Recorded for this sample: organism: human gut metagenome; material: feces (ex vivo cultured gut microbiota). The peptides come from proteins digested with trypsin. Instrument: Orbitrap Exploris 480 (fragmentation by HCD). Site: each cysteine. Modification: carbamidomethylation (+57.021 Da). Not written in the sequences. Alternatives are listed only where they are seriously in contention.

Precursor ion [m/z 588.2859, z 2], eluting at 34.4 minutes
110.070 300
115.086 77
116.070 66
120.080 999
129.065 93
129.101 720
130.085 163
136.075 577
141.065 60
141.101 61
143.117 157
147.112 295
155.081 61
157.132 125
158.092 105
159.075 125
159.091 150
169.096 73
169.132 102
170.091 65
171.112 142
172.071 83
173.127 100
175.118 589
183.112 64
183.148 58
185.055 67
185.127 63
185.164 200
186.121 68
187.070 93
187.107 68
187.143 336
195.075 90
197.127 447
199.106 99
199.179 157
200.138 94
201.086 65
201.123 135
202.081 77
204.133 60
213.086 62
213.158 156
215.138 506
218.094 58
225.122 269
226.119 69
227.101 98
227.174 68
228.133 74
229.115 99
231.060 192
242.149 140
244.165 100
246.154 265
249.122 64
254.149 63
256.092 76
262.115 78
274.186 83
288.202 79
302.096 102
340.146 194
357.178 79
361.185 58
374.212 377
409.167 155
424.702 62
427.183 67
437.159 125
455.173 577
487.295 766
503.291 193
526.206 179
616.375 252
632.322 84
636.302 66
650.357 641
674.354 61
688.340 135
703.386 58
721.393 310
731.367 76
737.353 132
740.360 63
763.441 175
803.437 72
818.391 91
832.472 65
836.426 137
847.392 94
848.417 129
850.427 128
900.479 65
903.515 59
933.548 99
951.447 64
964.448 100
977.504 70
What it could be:
1) (pyro)-QLDDAYLQAR: 99%
Modified residues: cyclisation to pyroglutamate on the N-terminus
Calculated mass: 1174.5619 Da
Precursor error: -3.9 ppm
Explained intensity: 35%
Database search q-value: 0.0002
Stretches of unproven order: Q1-L2
Ion assignments: 487.295 (y4) | 650.357 (y5) | 175.118 (y1) | 136.075 (immonium Y) | 455.173 (b4) | 197.127 (a2) | 374.212 (y3) | 721.393 (y6) | 225.122 (b2) | 246.154 (y2) | 340.146 (b3) | 526.206 (b5) | 836.426 (y7) | 437.159 (b4-18) | 158.092 (y1-17) | 302.096 (DDA internal) | 951.447 (y8)